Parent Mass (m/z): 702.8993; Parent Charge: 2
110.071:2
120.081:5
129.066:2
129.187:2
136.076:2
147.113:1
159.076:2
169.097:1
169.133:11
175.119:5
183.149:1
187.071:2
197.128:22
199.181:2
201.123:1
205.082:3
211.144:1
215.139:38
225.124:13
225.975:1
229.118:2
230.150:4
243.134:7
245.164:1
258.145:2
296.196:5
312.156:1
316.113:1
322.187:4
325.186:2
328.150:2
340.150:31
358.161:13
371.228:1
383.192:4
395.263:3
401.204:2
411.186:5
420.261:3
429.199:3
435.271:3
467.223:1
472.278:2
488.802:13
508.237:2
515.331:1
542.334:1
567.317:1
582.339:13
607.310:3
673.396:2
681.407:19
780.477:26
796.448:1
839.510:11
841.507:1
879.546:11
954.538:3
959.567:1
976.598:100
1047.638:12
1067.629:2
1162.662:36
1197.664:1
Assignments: 175.12 -> y1+ +R; 322.19 -> y2+ +F; 435.27 -> y3+ +I; 582.34 -> y4+ +F; 681.41 -> y5+ +V; 780.48 -> y6+ +V; 879.55 -> y7+ +V; 976.60 -> y8+ +P; 488.80 -> y8++; 1047.64 -> y9+ +A; 1162.66 -> y10+ +D; 243.13 -> b2+ +EI; 358.16 -> b3+ +D; 429.20 -> b4+ +A; 959.57 -> y8-NH3+; 225.12 -> b2-H2O+; 340.15 -> b3-H2O+; 411.19 -> b4-H2O+; 508.24 -> b5-H2O+; 607.31 -> b6-H2O+; 215.14 -> a2+; 401.20 -> a4+; 159.08 -> internal DA-CO; 169.10 -> internal AP; 169.13 -> internal PV-CO; 187.07 -> internal DA; 197.13 -> internal PV; 201.12 -> internal ID-CO; 229.12 -> internal ID; 296.20 -> internal PVV; 383.19 -> internal DAPV; 395.26 -> internal PVVV; 542.33 -> internal PVVVF; 120.08 -> imm. F
Matches:
#1 EIDAPVVVFIFR (0.99)
Calculated monoisotopic mass: 1403.7813 Da
Bond coverage: 10 of 11
Order not fixed by the main ion series: E1-I2

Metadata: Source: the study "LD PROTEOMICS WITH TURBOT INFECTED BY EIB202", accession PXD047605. In terms of species, the sample is from Scophthalmus maximus. Conditions of this sample: material: liver lipid droplets; time: 48 hours post-injection; treatment: PBS injection (control). Protein digestion was performed with trypsin. Data were collected with HCD fragmentation on Q Exactive HF.